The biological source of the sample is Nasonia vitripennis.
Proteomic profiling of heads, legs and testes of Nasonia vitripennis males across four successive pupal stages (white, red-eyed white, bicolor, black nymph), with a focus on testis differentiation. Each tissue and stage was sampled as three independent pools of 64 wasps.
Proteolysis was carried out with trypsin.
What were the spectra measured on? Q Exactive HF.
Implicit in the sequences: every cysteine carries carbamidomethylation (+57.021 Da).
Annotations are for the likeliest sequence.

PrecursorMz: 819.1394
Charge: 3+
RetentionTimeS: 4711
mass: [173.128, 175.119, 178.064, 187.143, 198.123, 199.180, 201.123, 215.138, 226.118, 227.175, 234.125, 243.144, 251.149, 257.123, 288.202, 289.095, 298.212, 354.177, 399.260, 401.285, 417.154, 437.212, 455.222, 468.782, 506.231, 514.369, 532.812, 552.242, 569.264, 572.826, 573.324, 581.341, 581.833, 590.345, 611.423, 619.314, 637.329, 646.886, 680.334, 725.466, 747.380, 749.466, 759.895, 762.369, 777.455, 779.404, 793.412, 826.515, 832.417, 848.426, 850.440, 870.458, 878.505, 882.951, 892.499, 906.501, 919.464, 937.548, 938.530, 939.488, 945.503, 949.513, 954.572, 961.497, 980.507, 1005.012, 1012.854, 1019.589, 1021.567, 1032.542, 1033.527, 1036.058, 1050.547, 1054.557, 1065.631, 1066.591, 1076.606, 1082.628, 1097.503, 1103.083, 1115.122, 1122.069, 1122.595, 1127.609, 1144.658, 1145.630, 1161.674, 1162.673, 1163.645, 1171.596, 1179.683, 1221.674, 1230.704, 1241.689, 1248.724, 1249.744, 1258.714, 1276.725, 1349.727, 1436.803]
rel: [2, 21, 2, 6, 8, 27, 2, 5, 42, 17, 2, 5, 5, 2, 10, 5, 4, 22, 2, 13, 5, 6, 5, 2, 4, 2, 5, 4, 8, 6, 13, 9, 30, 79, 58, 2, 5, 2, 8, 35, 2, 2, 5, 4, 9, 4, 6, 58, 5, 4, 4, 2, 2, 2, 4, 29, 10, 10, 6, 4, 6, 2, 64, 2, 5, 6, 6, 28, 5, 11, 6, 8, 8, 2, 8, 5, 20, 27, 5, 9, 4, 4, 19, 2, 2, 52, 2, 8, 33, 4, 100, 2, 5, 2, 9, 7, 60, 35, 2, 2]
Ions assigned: 173.128 = SL-CO internal, 175.119 = y(1), 187.143 = TL-CO internal, 198.123 = PQ-CO internal, 199.180 = a(2), 201.123 = SL internal, 215.138 = TL internal, 226.118 = PQ internal, 227.175 = b(2), 257.123 = QQ internal, 288.202 = y(2), 298.212 = b(3), 354.177 = PQQ internal, 399.260 = b(4), 401.285 = y(3), 437.212 = HEIG internal, 455.222 = PQQT internal, 468.782 = y(8)-H2O^2, 514.369 = y(4), 532.812 = y(9)-H2O^2, 569.264 = PQQTN internal, 573.324 = b(11)-H2O^2, 581.341 = y(10)-H2O^2, 581.833 = y(10)-NH3^2, 590.345 = y(10)^2, 611.423 = y(5), 646.886 = y(11)^2, 725.466 = y(6), 749.466 = a(7), 777.455 = b(7), 826.515 = y(7), 878.505 = a(8), 906.501 = b(8), 937.548 = y(8)-NH3, 954.572 = y(8), 1019.589 = b(9), 1076.606 = b(10), 1082.628 = y(9), 1115.122 = y(20)^2, 1145.630 = b(11)-H2O, 1161.674 = y(10)-H2O, 1163.645 = b(11), 1179.683 = y(10), 1248.724 = a(12), 1258.714 = b(12)-H2O, 1276.725 = b(12)
Candidates, best first:
- LIATLQHEIGSLPQQTNPILIR	firm, 99%
Modified residues: none
Elemental formula: C110H187N31O32
Precursor error: +0.2 ppm
Backbone bonds with an ion: 18 of 21
From protein: Prolyl endopeptidase (A0A7M7LLY6)
Location: 726-747
Protein's organism: Nasonia vitripennis
Precursor neutral mass: 2454.396 Da
Order not fixed by the main ion series: L5-H7